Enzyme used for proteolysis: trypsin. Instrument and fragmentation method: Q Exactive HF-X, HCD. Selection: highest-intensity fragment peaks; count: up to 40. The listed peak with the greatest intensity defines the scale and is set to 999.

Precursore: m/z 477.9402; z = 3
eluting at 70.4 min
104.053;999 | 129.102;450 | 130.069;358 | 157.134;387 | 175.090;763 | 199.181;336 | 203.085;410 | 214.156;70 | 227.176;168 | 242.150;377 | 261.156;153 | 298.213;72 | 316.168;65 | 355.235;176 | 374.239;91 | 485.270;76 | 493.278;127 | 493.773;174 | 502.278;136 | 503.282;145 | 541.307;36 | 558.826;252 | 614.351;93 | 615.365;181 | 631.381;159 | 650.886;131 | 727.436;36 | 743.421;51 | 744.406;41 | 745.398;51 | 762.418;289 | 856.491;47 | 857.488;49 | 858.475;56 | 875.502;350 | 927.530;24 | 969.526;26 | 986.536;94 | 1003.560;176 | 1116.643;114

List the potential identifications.
MAILQIMKELNK
Confidence in the match: firm

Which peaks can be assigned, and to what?
104.05 M immonium, 175.09 a_2, 129.10 y_1-H2O, 203.09 b_2, 242.15 int(LQ), 875.50 y_7, 199.18 int(IL-CO), 762.42 y_6, 558.83 y_9^2, 615.37 y_10^2, 355.24 int(ILQ), 1003.56 y_8, 493.77 y_8-NH3^2, 227.18 int(IL), 631.38 y_5, 261.16 y_2, 503.28 y_4, 650.89 y_11^2, 493.28 y_8-H2O^2, 1116.64 y_9, 986.54 y_8-NH3, 614.35 y_5-NH3, 374.24 y_3, 485.27 y_4-H2O, 298.21 int(AIL), 214.16 int(LQ-CO), 316.17 b_3, 858.48 y_7-NH3, 745.40 y_6-NH3, 857.49 y_7-H2O, 744.41 y_6-H2O

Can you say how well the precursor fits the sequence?
The theoretical m/z is 477.9403, which gives an error of -0.1 ppm.

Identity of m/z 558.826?
Peak at m/z 558.826, assigned y_9^2: the last 9 residues (LQIMKELNK), charge 2+.

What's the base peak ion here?
mz=104.053; ion=M immonium; description=the immonium ion of methionine

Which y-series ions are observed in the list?
y2, y3, y4, y5, y6, y7, y8, y9, y10 and y11.